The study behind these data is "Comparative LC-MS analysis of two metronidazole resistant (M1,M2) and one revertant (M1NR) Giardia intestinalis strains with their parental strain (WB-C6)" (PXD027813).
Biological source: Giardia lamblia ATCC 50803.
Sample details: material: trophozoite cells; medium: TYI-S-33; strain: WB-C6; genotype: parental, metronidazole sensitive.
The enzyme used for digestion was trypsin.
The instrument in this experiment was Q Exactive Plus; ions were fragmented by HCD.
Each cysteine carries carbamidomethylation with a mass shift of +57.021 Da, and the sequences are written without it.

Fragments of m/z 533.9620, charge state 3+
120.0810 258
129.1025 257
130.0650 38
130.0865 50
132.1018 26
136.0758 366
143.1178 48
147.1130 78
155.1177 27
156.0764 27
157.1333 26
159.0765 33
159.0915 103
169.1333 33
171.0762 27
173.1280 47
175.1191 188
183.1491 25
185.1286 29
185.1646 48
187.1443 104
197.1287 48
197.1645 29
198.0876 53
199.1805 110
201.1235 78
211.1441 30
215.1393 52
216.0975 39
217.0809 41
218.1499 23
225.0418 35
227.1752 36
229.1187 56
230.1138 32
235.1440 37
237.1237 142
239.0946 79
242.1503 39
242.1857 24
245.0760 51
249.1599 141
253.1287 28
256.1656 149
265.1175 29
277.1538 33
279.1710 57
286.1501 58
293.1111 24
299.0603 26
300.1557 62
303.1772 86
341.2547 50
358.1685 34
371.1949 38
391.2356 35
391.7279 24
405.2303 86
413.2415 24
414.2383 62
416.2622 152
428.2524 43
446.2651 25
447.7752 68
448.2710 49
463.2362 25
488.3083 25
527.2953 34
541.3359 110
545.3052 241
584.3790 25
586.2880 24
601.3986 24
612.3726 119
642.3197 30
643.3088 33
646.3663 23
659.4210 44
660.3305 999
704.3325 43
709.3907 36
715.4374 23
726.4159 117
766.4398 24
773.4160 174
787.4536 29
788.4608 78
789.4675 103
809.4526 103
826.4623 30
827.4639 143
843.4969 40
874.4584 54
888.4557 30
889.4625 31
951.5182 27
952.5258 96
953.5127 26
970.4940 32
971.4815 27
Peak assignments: 157.13 [internal IA-CO], 175.12 [y1], 185.13 [internal IA], 187.14 [internal TI-CO], 197.13 [internal TI-H2O], 198.09 [internal NT-H2O], 201.12 [internal DL-CO], 215.14 [internal TI], 216.10 [internal NT], 217.08 [internal DE-CO], 229.12 [internal DL], 242.15 [internal LQ], 242.19 [b2], 245.08 [internal DE], 286.15 [y2-NH3], 300.16 [internal IAD], 303.18 [y2], 371.19 [internal ELQ], 405.23 [b8-H2O++], 413.24 [internal IADL], 414.24 [b8++], 416.26 [y3], 428.25 [b4], 527.30 [y4-H2O], 541.34 [b5], 545.31 [y4], 584.38 [a6], 612.37 [b6], 642.32 [y5-H2O], 643.31 [y5-NH3], 660.33 [y5], 709.39 [b7-NH3], 726.42 [b7], 773.42 [y6], 809.45 [b8-H2O], 827.46 [b8], 874.46 [y7], 970.49 [y8-H2O], 971.48 [y8-NH3]
Leading candidate: KIADLANTIDELQR
Probability: 99%
Modified residues: none | Molecular formula: C68H118N20O24 | Precursor error: +0.9 ppm | Intensity explained: 51% | Bond coverage: 11 of 13 | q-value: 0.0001 | Taxon: Giardia intestinalis | Stretches of unproven order: K1-I2, A3-D4